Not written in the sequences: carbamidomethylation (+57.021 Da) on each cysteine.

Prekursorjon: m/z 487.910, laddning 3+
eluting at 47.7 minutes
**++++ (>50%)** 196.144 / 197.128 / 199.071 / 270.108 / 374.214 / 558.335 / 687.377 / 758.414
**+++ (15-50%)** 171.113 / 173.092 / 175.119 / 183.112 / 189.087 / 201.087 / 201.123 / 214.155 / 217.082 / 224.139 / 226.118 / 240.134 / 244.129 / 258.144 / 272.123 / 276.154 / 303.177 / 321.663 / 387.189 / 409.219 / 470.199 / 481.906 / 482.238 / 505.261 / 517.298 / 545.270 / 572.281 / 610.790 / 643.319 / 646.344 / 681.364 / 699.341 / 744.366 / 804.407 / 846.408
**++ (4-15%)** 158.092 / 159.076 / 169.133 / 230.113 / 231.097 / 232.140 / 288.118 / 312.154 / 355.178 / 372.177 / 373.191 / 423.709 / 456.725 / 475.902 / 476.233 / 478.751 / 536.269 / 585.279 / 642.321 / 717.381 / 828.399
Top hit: QLMDKFGHTQEK (99%)
Molecular formula: C63H100N18O20S; Monoisotopic mass: 1460.7082 Da; Bonds covered: 7 of 11; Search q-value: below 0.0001; Taxon: Ruegeria pomeroyi; Observed mass: 1460.708 Da; Residues the ladder does not order: Q1-L2, D4-K5, T9-Q10, E11-K12
Interpreted peaks: prec-NH3+++ (482.238), y6 (699.341), y4 (505.261), b2-H2O (224.139), prec-H2O+++ (481.906), y2-H2O (258.144), y7 (846.408), a2 (214.155), y2 (276.154), y10++ (610.790), y9++ (545.270), y4-H2O++ (244.129), y5++ (321.663), y3-NH3 (387.189), y5 (642.321), b3 (373.191), y7-H2O (828.399), y9-H2O++ (536.269), y7++ (423.709), y8-H2O++ (478.751), b10-NH3++ (585.279), b3-H2O (355.178)
Another precursor seems to contribute: EVTAYYAR, charge 2, m/z 486.74; its peaks: y1 (175.119), y3 (409.219), y4 (572.281), y5 (643.319), y6 (744.366)

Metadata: Species listed for the study: Alteromonas macleodii and Ruegeria pomeroyi DSS-3. The sample: strain: DSS-3; material: cells; medium: acetate. Proteins were cut into peptides with trypsin. The spectra were recorded on Orbitrap Fusion.